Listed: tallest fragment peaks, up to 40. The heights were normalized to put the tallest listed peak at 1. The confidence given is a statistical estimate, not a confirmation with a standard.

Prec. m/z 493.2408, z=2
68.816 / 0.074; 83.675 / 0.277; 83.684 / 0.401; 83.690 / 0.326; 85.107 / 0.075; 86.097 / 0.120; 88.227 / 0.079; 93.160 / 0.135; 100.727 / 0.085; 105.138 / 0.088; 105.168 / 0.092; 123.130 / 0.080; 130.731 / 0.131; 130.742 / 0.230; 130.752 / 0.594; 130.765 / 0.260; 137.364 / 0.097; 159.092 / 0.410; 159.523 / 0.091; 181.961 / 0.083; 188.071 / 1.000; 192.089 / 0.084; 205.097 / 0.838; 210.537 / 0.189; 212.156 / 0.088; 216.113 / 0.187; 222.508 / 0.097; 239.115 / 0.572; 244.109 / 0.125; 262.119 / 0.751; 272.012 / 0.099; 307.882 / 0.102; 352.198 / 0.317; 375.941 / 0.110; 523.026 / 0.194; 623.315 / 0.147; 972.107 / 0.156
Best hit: THIAEATGW
Certainty: firm
PTMs: none | Chemical formula: C44H64N12O14 | Error: +0.6 ppm | Explained intensity: 37% | Bond coverage: 5 of 8 | Protein's organism: Homo sapiens | Observed mass: 984.467 Da | Stretches of unproven order: T1-H2, A4-A6
Peak identities: 205.097 -> y1 | 262.119 -> y2 | 239.115 -> b2 | 352.198 -> b3 | 623.315 -> b6 | 244.109 -> y2-H2O | 86.097 -> imm(L/I) | 159.092 -> imm(W)

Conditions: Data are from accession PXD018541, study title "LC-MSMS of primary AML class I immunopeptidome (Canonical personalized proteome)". The material is from Homo sapiens. The sample: material: leukemic blasts; clinical group: acute myeloid leukemia; extract: MHC class I peptides. Data were acquired on peptides that had not been treated with a protease. Instrument used: Q Exactive HF.